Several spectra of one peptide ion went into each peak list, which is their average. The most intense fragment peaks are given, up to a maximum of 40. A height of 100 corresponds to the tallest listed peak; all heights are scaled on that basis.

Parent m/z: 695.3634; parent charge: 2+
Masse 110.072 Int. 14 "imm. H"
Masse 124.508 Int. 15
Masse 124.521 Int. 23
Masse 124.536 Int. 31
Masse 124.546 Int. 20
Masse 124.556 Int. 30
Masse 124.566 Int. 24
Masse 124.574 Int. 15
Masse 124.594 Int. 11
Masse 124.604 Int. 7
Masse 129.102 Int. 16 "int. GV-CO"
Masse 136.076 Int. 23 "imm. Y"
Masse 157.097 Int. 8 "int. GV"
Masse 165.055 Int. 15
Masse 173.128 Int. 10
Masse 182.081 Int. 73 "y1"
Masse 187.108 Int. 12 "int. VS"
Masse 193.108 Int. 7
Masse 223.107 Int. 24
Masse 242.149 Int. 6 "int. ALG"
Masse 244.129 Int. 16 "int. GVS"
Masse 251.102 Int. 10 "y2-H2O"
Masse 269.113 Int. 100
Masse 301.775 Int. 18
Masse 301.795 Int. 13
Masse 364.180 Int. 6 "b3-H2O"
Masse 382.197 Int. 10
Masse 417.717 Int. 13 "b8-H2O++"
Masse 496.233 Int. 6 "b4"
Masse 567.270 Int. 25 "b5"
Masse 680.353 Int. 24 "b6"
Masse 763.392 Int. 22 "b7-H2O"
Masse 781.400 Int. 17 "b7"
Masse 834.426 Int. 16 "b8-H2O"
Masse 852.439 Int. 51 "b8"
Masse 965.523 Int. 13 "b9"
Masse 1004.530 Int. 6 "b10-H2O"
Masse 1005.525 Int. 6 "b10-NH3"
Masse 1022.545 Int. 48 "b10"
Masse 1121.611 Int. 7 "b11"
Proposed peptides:
* HMLNALTALGVSY [near certain]
Modifications: none; Formula: C62H100N16O18S; Protein: 3-phosphoshikimate 1-carboxyvinyltransferase (aroA, P0A6D3); Taxon: Escherichia coli

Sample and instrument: The sample was prepared from Escherichia coli. For these spectra the fragmentation method was HCD.